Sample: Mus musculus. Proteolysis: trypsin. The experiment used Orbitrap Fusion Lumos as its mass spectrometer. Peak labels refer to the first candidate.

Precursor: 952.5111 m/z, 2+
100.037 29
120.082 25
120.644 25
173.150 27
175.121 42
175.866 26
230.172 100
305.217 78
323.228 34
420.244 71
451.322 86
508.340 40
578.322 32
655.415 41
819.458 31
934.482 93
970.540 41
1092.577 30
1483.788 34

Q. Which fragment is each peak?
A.
- 451.322: y1 +K(tmtpro)
- 508.340: y2 +G
- 655.415: y3 +F
- 970.540: y5 +WE
- 420.244: b1 +(tmtpro)-D
- 819.458: b5
- 934.482: b6 +D
- 120.082: imm(F)
- 305.217: cleaved tag

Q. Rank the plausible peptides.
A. (tmtpro)-DASLQDWEFGK(tmtpro) - 99%